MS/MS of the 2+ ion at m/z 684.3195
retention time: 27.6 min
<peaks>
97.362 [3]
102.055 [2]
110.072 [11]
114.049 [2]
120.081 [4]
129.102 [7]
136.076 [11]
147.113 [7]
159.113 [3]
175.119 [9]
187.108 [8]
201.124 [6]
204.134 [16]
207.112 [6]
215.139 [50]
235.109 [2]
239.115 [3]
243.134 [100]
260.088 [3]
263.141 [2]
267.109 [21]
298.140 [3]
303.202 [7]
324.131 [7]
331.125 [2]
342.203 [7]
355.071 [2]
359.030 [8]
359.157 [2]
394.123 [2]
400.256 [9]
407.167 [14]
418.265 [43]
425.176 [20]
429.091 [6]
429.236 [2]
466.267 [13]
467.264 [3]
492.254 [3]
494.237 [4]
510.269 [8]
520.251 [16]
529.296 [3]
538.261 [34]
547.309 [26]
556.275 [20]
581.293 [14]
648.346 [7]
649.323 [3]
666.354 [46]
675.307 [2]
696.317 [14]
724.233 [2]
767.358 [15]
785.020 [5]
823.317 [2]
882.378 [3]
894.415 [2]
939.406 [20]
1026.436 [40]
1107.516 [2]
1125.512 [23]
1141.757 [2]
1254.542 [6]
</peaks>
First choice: IEVSGDAN[Deamidated]DYVGK
How sure: near certain
Other contenders: none found
Mods: deamidation on N8
Monoisotopic mass: 1366.6252 Da
Matched intensity: 50%
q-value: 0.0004
Order taken from the database: none
Peak annotations:
102.055  E immonium
129.102  y(1)-H2O
136.076  Y immonium
147.113  y(1)
187.108  y(2)-NH3
204.134  y(2)
215.139  a(2)
243.134  b(2)
260.088  int. SGD
263.141  int. YV
303.202  y(3)
331.125  int. SGDA
342.203  b(3)
359.157  int. VSGD
394.123  int. N[Deamidated]DY
429.236  b(4)
466.267  y(4)
581.293  y(5)
696.317  y(6)
767.358  y(7)
882.378  y(8)
939.406  y(9)
1026.436  y(10)
1125.512  y(11)
1254.542  y(12)

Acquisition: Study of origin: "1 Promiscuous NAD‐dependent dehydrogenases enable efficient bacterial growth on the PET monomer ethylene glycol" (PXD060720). The sample is from Paracoccus denitrificans SD1. Sample details: material: cells. Digestion of the proteins employed trypsin. Peptides were fragmented with HCD and the spectra were recorded on Orbitrap Exploris 480.